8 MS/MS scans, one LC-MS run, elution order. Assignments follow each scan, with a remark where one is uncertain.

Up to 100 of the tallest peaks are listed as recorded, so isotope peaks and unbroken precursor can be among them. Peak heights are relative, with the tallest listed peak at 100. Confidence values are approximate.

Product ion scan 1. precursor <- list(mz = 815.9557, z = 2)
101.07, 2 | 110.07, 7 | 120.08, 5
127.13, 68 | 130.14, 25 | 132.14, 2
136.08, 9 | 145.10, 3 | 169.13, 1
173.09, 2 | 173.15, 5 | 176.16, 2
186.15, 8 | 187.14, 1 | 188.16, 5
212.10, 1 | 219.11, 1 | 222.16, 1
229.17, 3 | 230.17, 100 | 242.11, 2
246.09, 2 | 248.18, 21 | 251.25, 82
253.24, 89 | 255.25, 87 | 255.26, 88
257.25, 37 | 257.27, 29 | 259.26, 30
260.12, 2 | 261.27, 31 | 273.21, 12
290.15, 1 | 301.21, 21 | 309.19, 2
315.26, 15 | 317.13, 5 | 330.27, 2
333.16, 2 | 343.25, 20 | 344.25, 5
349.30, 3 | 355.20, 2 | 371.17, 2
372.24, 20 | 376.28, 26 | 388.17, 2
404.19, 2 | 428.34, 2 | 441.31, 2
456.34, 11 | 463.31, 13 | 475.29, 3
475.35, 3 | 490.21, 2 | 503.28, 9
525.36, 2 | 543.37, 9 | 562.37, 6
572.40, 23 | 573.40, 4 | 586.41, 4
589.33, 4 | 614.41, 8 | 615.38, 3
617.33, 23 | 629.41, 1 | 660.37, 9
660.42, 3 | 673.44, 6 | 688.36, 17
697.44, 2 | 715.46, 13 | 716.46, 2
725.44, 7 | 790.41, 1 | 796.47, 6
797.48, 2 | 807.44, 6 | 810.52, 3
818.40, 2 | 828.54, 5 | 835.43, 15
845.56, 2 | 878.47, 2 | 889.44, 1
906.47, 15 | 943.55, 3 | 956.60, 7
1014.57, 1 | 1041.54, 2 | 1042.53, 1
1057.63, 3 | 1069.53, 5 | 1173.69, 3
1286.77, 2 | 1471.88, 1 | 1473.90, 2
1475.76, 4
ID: [TMT6plex]-AAMNAFAYVSK[TMT6plex]
Estimated confidence: 75%
Labelled peaks: 120.08 (immonium F); 127.13 (tag reporter); 130.14 (tag reporter); 136.08 (immonium Y); 230.17 (tag ion); 273.21 (a1); 290.15 (int AFA); 301.21 (b1); 317.13 (int AMN); 333.16 (int NAF); 344.25 (a2); 372.24 (b2); 376.28 (y1); 388.17 (int AMNA); 404.19 (int NAFA); 463.31 (y2); 475.29 (a3); 503.28 (b3); 562.37 (y3); 589.33 (a4); 617.33 (b4); 660.37 (a5); 688.36 (b5); 725.44 (y4); 796.47 (y5); 797.48 (y5+i); 807.44 (p-17(2+)); 818.40 (b6-17); 835.43 (b6); 878.47 (a7); 889.44 (b7-17); 906.47 (b7); 943.55 (y6); 1041.54 (a8); 1069.53 (b8)

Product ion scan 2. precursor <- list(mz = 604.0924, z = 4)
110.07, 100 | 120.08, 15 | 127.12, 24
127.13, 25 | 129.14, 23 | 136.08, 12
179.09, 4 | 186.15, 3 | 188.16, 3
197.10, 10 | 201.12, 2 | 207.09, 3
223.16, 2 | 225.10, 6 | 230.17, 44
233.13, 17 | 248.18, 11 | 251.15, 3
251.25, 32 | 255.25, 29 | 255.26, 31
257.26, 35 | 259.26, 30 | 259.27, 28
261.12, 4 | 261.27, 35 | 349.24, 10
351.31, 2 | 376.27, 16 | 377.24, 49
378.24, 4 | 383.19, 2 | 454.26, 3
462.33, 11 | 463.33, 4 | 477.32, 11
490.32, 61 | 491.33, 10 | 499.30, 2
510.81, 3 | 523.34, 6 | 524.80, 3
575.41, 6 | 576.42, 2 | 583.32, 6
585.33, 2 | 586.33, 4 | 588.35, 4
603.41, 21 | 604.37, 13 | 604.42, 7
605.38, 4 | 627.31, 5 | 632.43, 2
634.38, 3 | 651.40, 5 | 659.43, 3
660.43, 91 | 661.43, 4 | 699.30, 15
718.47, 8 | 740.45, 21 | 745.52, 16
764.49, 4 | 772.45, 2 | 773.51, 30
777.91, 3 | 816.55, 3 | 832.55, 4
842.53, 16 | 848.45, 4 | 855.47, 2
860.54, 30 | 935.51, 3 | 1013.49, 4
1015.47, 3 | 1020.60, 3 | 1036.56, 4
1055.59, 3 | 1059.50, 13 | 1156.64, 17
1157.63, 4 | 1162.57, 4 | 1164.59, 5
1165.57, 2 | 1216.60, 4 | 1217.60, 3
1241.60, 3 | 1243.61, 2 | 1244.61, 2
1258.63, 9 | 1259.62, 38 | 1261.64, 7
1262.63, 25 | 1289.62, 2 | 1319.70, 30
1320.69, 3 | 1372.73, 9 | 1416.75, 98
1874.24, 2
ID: [TMT6plex]-FLLGISHPYTTVDIQTK[TMT6plex] with a sodium ion in place of a proton (+21.982 Da) (unlocalised)
Estimated confidence: 90%
Labelled peaks: 110.07 (immonium H); 120.08 (immonium F); 127.12 (tag reporter); 127.13 (tag reporter); 129.14 (tag reporter); 136.08 (immonium Y); 197.10 (int SH-28); 201.12 (int IS); 207.09 (int SH-18); 225.10 (int SH); 230.17 (tag ion); 233.13 (int PY-28); 261.12 (int PY); 349.24 (a1); 376.27 (y1); 377.24 (b1); 378.24 (b1+i); 462.33 (a2); 463.33 (a2+i); 477.32 (y2); 490.32 (b2); 491.33 (b2+i); 499.30 (b7(2+)); 575.41 (a3); 576.42 (a3+i); 588.35 (y3-17); 632.43 (a4); 660.43 (b4); 661.43 (b4+i); 699.30 (int PYTTVD[Cation:Na]); 718.47 (y4); 745.52 (a5); 773.51 (b5); 832.55 (a6); 842.53 (b6-18); 848.45 (b13(2+)); 855.47 (y5); 860.54 (b6); 1055.59 (y7); 1156.64 (y8); 1319.70 (y9); 1416.75 (y10)

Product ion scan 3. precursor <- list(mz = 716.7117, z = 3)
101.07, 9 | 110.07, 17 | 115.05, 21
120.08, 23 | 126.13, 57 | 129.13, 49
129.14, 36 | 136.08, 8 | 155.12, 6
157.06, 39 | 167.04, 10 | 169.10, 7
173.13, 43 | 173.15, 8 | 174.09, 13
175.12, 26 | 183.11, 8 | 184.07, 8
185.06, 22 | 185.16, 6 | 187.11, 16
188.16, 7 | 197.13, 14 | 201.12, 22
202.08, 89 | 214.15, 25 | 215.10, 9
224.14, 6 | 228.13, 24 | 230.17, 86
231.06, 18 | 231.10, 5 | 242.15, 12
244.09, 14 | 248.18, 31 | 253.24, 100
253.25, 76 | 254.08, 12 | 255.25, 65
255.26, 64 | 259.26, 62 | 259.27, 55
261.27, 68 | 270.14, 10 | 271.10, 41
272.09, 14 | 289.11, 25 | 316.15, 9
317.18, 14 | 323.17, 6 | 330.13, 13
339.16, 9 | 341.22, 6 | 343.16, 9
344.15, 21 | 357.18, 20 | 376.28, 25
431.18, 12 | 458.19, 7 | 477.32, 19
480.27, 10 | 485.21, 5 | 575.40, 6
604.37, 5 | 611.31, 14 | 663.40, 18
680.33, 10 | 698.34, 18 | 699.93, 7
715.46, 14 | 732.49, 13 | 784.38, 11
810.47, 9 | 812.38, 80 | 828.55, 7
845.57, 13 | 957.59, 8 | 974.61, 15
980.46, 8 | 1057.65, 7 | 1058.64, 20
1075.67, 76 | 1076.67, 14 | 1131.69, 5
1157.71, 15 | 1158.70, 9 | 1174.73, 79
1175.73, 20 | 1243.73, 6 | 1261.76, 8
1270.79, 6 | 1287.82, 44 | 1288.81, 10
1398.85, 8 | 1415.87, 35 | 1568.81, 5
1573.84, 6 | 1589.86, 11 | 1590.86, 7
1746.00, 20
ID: [TMT6plex]-SYMSNPAATSVFWTK[TMT6plex]
Estimated confidence: 90%
Explained intensity: 21%; Backbone bonds with an ion: 8 of 14; Specificity: one end was not made by the enzyme; Order not fixed by the main ion series: S1-Y2, P6-V11
Labelled peaks: 120.08 (immonium F); 126.13 (tag reporter); 129.13 (tag reporter); 129.14 (tag reporter); 136.08 (immonium Y); 230.17 (tag ion); 376.28 (y1); 477.32 (y2); 480.27 (b2); 611.31 (b3); 663.40 (y3); 680.33 (b4-18); 698.34 (b4); 784.38 (a5); 810.47 (y4); 812.38 (b5)

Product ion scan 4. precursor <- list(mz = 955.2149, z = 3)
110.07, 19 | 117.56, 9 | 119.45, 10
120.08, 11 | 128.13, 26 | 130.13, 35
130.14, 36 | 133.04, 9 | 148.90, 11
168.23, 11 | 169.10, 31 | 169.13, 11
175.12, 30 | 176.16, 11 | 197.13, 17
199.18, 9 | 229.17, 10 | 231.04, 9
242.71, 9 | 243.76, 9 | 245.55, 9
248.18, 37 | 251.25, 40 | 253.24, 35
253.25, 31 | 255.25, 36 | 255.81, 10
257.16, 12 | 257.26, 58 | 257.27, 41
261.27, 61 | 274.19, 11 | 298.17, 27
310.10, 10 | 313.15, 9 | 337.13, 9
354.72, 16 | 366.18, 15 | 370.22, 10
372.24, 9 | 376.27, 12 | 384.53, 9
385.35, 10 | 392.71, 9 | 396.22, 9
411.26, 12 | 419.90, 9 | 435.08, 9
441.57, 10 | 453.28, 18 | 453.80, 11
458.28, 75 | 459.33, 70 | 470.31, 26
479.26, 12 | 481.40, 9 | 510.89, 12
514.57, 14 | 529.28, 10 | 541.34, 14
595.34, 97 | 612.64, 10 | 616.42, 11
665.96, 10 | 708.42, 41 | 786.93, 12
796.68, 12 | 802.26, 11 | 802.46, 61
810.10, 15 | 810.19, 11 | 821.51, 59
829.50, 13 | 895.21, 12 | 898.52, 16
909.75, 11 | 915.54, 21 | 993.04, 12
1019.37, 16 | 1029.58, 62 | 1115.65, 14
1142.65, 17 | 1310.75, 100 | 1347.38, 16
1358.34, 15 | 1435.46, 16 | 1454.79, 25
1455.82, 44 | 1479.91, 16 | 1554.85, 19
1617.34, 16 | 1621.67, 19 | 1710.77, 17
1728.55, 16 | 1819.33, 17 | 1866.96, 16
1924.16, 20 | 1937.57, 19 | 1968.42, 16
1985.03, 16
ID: [TMT6plex]-IN[Deamidated]HIILSTSTVGSPAINIGGFAPVVR
Estimated confidence: 98%
Explained intensity: 41%; Backbone bonds with an ion: 12 of 25; Order not fixed by the main ion series: I1-N2, L6-T10, V11-I16, G19-F21, P23-V24
Labelled peaks: 110.07 (immonium H); 120.08 (immonium F); 128.13 (tag reporter); 130.13 (tag reporter); 130.14 (tag reporter); 175.12 (y1); 257.16 (y2-17); 274.19 (y2); 298.17 (b3(2+)); 313.15 (int GSPA); 354.72 (b4(2+)); 366.18 (int N[Deamidated]HI); 396.22 (int PAIN); 411.26 (b5(2+)); 453.28 (y4-17); 458.28 (b2); 470.31 (y4); 479.26 (int N[Deamidated]HII); 541.34 (y5); 595.34 (b3); 708.42 (b4); 802.46 (y8); 821.51 (b5); 898.52 (y9-17); 915.54 (y9); 1029.58 (y10); 1310.75 (b10)

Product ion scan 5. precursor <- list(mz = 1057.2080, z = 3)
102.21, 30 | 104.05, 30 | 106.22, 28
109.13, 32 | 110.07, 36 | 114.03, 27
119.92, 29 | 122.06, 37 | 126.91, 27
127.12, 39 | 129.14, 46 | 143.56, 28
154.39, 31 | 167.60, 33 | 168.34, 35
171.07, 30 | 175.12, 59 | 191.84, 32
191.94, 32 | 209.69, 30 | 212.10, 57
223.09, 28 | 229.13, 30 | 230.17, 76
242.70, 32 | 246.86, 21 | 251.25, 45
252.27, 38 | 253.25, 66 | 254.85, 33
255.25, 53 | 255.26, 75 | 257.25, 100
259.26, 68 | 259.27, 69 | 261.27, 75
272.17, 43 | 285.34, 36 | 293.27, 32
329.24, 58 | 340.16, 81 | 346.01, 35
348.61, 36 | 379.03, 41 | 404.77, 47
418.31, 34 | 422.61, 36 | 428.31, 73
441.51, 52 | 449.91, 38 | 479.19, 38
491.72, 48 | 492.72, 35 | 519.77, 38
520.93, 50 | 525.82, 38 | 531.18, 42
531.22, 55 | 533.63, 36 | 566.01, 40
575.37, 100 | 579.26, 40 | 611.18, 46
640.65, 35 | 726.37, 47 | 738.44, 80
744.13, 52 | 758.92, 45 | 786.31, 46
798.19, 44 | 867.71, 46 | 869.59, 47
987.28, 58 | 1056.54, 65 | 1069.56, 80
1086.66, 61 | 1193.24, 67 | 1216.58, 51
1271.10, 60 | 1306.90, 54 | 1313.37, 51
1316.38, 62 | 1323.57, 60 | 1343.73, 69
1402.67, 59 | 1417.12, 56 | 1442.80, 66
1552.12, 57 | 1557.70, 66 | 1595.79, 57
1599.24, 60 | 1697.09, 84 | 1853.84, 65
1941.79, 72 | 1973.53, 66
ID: [TMT6plex]-VVFYC[Carbamidomethyl]TGNMSPNQVLSPVMLQSELAR
Estimated confidence: 75%
Labelled peaks: 104.05 (immonium M); 127.12 (tag reporter); 129.14 (tag reporter); 175.12 (y1); 229.13 (y2-17); 230.17 (tag ion); 329.24 (b1); 428.31 (b2); 575.37 (b3); 738.44 (b4); 1216.58 (y22(2+)); 1343.73 (y12); 1442.80 (y13)

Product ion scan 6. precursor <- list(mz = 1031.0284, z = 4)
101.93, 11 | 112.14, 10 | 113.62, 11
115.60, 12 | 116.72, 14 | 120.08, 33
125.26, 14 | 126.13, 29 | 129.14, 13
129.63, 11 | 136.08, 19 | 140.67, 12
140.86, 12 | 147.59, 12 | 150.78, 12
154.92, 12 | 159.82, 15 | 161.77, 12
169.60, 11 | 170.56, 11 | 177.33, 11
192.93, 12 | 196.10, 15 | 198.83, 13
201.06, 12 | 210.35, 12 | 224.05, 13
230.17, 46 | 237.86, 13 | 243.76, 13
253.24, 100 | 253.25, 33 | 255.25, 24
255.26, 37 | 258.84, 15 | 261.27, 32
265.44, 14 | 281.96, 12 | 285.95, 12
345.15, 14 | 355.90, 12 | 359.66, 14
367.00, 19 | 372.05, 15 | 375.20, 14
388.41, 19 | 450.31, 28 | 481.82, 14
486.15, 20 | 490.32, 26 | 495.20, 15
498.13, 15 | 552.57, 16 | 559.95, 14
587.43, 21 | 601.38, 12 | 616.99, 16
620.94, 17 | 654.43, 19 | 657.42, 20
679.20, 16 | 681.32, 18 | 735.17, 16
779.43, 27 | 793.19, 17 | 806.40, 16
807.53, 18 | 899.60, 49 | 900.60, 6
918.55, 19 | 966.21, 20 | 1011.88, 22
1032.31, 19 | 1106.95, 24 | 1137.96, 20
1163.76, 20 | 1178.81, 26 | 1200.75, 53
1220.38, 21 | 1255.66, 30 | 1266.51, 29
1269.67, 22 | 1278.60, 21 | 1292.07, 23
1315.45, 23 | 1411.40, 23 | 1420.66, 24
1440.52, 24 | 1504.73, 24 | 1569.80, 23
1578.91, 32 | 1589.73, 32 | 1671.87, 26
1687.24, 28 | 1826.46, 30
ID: [TMT6plex]-K[TMT6plex]VVNPFGLFVFEDAMYWADQDHSSVMSANK[TMT6plex] isolated at M+1
Estimated confidence: 60%
Labelled peaks: 120.08 (immonium F); 126.13 (tag reporter); 129.14 (tag reporter); 136.08 (immonium Y); 230.17 (tag ion); 450.31 (b4(2+)); 490.32 (y2); 587.43 (b1); 657.42 (b8(2+)); 779.43 (y5); 899.60 (b4); 900.60 (b4+i); 918.55 (b12(2+)); 1200.75 (b7)

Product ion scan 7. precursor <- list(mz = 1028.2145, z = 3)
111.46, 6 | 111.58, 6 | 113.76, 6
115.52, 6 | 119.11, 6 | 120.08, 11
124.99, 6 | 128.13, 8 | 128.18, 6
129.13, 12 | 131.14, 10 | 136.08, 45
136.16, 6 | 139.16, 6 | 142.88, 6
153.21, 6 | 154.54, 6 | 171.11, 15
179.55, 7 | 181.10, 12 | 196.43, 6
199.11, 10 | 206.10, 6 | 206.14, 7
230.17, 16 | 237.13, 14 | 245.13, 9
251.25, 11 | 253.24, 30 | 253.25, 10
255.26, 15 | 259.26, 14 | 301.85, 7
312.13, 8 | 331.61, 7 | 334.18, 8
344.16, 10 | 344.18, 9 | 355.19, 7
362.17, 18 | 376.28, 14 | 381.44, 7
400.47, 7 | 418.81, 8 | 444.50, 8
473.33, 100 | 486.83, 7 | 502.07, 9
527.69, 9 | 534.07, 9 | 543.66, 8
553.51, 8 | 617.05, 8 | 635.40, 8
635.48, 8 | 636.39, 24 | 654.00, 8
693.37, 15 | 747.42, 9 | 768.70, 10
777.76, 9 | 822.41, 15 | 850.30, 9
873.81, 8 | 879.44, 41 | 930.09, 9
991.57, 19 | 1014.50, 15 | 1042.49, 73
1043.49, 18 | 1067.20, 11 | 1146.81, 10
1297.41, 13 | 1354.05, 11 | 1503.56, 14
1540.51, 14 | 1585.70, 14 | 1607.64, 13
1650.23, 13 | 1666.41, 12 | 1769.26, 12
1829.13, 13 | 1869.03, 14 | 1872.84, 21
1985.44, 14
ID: VHQNTLEGYPTYLMLLFAGGLQYPK[TMT6plex]
Estimated confidence: 90%
Explained intensity: 43%; Backbone bonds with an ion: 9 of 24; Order not fixed by the main ion series: V1-H2, Q3-L6, P10-A18, G19-Q22
Labelled peaks: 120.08 (immonium F); 128.13 (tag reporter); 129.13 (tag reporter); 131.14 (tag reporter); 136.08 (immonium Y); 230.17 (tag ion); 237.13 (b2); 344.16 (int QNT); 344.18 (int TLE); 362.17 (int YPT); 376.28 (y1); 473.33 (y2); 636.39 (y3); 693.37 (b6); 747.42 (y4-17); 822.41 (b7); 879.44 (b8); 991.57 (y7); 1014.50 (a9); 1042.49 (b9)

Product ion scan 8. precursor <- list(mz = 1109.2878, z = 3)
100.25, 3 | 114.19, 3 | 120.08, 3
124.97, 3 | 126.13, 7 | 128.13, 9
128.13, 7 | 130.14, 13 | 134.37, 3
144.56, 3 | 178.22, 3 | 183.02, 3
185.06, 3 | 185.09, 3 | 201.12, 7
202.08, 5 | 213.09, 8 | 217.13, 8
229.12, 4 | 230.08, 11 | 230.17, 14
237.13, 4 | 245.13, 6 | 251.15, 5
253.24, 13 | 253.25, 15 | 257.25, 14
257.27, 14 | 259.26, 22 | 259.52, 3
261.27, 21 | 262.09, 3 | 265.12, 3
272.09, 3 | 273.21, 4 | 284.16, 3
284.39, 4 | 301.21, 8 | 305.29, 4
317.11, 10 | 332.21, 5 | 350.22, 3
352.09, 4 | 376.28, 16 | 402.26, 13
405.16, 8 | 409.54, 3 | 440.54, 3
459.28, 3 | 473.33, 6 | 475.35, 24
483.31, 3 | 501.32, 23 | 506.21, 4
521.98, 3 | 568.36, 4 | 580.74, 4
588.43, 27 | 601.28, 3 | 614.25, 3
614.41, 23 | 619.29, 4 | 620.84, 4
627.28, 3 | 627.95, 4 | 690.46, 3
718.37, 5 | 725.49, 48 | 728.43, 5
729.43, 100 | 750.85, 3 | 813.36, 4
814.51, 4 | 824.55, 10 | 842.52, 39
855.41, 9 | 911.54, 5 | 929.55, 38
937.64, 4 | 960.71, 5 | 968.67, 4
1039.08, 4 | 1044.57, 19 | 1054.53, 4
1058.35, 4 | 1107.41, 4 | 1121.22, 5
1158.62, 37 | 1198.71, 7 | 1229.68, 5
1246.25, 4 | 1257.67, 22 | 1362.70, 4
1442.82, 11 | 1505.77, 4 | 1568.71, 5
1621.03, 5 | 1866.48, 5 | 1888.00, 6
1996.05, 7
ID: [TMT6plex]-ATVLDLSN[Deamidated]NVISTLPDPFC[Carbamidomethyl]TLVHLVK[TMT6plex]
Estimated confidence: 85%
Other possibilities: [TMT6plex]-ATVLDLSNN[Deamidated]VISTLPDPFC[Carbamidomethyl]TLVHLVK[TMT6plex] (confidence 15%)
The peaks do not settle the modification site.
Explained intensity: 65%; Backbone bonds with an ion: 16 of 25; Order not fixed by the main ion series: V10-F18, C19-T20
Labelled peaks for the leading candidate: 120.08 (immonium F); 126.13 (tag reporter); 128.13 (tag reporter); 128.13 (tag reporter); 130.14 (tag reporter); 185.09 (int PD-28); 201.12 (int TV); 202.08 (int N[Deamidated]N-28); 213.09 (int PD); 217.13 (int PF-28); 229.12 (int LD); 230.08 (int N[Deamidated]N); 230.17 (tag ion); 237.13 (int VH); 245.13 (int PF); 251.15 (int HL); 262.09 (int C[Carbamidomethyl]T); 273.21 (a1); 301.21 (b1); 317.11 (int SN[Deamidated]N); 350.22 (int LVH); 376.28 (y1); 402.26 (b2); 405.16 (int PFC[Carbamidomethyl]); 473.33 (a3); 475.35 (y2); 483.31 (b3-18); 501.32 (b3); 506.21 (int PFC[Carbamidomethyl]T); 588.43 (y3); 614.41 (b4); 619.29 (int PFC[Carbamidomethyl]TL); 725.49 (y4); 729.43 (b5); 824.55 (y5); 842.52 (b6); 911.54 (b7-18); 929.55 (b7); 937.64 (y6); 1044.57 (b8); 1158.62 (b9); 1198.71 (y8)

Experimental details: Organism of origin: Mytilus galloprovincialis. Sample conditions: material: oocytes; multiplexed conditions: seawater control, DMSO 1.5 M, ethylene glycol 1.5 M, each cryoprotectant with flash freezing or monitored slow freezing; fraction: 8. Protein cleavage by trypsin. The instrument in this experiment was LTQ Orbitrap Elite.